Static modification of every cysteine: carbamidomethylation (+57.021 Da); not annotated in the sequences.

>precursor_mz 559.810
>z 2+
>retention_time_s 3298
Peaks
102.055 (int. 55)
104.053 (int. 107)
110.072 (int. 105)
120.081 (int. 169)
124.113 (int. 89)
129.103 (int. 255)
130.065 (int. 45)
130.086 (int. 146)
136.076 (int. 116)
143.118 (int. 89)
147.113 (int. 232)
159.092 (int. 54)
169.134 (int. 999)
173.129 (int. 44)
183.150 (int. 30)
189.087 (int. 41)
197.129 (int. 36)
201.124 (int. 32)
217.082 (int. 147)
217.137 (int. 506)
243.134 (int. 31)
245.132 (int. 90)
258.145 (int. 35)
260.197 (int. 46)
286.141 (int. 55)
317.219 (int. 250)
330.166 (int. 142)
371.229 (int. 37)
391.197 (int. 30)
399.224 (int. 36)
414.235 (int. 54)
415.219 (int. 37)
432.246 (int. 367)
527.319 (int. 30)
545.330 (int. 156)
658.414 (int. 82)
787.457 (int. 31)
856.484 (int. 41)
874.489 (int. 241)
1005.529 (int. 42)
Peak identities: 217.14 is a2 | 432.25 is y4 | 129.10 is y1-H2O | 317.22 is y3 | 874.49 is y8 | 147.11 is y1 | 545.33 is y5 | 217.08 is internal SE | 130.09 is y1-NH3 | 330.17 is internal SEI | 104.05 is imm M | 245.13 is b2 | 658.41 is y6 | 286.14 is internal LN(deam)G | 102.06 is imm E | 414.24 is y4-H2O | 260.20 is y2 | 1005.53 is y9 | 856.48 is y8-H2O | 189.09 is internal SE-CO | 415.22 is y4-NH3 | 399.22 is internal ILN(deam)G | 787.46 is y7 | 243.13 is internal EI
Sequence: LMSEILN(deam)GIK [almost certain]
PTMs: deamidation on N7
Formula: C49H87N11O16S
Theoretical neutral mass: 1117.6053 Da
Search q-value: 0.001
From protein: ATP-binding cassette sub-family C member 3 (Abcc3, B2RX12)
Position in protein: 489-498
Residues whose order the peaks leave open: none

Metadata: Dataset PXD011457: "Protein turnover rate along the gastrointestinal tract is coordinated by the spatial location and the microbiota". Taxonomy: Mus musculus. The sample: fraction: SAX fraction pH 3. Proteins were cut into peptides with trypsin. These are HCD spectra.